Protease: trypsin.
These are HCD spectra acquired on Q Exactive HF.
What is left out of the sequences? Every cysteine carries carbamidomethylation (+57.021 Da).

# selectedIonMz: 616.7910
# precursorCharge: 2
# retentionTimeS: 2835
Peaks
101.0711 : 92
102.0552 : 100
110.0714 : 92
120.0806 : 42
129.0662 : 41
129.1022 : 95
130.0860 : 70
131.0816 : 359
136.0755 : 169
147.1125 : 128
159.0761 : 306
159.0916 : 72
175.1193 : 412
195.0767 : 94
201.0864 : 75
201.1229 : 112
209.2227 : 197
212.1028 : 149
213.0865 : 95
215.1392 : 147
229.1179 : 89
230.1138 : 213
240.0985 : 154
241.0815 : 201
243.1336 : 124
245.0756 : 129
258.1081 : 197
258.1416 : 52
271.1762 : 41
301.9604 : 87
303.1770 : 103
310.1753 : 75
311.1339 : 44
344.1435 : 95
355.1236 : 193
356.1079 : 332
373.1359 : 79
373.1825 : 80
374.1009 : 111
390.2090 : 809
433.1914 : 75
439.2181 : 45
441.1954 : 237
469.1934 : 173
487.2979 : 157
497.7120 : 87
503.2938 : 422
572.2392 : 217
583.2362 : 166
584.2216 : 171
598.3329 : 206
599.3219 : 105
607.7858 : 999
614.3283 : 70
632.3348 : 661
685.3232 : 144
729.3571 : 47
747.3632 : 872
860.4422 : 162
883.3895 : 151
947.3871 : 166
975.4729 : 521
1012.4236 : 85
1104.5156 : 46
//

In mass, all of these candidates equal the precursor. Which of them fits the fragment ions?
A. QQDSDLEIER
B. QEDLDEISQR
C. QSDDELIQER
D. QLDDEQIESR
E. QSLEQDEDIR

(B)

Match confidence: firm
What each peak is: y1 = 175.1193, y2 = 303.1770, y3 = 390.2090, y4 = 503.2938, y5 = 632.3348, y6 = 747.3632, y7 = 860.4422, y8 = 975.4729, y9 = 1104.5156, b2 = 258.1081, b3 = 373.1359, y3-NH3 = 373.1825, y5-H2O = 614.3283, y6-H2O = 729.3571, b2-H2O = 240.0985, b2-NH3 = 241.0815, b3-H2O = 355.1236, b3-NH3 = 356.1079, b4-NH3 = 469.1934, b5-H2O = 583.2362, b5-NH3 = 584.2216, a1 = 101.0711, a2 = 230.1138, precursor-H2O++ = 607.7858, int IS = 201.1229, int EI-CO = 215.1392, int DL = 229.1179, int EI = 243.1336, int ED = 245.0756, int DLD = 344.1435, imm E = 102.0552